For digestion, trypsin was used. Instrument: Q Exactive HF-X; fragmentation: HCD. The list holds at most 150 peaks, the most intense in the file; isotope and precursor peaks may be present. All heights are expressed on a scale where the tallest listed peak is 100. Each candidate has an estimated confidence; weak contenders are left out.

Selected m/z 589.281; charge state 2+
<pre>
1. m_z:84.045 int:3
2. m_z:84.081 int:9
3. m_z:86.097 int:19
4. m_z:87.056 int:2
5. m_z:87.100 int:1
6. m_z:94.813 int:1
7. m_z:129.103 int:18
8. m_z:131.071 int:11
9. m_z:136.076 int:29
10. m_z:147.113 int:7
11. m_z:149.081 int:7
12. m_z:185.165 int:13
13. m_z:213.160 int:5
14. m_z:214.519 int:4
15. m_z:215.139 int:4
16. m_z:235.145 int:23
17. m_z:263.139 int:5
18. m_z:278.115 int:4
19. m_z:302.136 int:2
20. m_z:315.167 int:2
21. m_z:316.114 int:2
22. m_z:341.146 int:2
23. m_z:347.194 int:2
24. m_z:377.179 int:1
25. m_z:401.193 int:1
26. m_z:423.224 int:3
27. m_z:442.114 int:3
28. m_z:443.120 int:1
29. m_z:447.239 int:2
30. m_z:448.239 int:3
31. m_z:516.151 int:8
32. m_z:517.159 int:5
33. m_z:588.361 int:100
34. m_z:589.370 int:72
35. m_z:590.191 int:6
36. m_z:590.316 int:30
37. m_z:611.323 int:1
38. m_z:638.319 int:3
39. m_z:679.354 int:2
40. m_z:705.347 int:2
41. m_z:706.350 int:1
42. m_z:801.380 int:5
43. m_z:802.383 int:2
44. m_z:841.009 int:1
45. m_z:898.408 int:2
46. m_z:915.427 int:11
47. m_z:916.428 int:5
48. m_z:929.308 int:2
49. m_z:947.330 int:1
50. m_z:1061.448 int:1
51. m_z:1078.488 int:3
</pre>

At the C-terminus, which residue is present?
It is lysine (K).

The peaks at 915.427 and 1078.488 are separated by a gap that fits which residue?
Subtraction gives 163.061, which matches the residue mass of tyrosine (Y) (163.063).

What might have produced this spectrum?
1. VYNYNTFEK (confident)

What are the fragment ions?
147.113 y1, 423.224 y3, 638.319 y5, 801.380 y6, 401.193 y6^2, 915.427 y7, 1078.488 y8, 263.139 b2, 377.179 b3, 129.103 y1-H2O, 1061.448 y8-NH3, 235.145 a2, 278.115 YN internal, 84.045 immonium E-H2O, 84.081 immonium K-NH3, 87.056 immonium N, 136.076 immonium Y, 802.383 y6+i, 916.428 y7+i

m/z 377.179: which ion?
The peak at m/z 377.179 is the ion b3, which here means the first 3 residues (VYN), charge 1+.

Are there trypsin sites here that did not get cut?
Zero.

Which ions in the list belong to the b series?
b2 and b3.

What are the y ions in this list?
y1, y3, y5, y6, y7 and y8.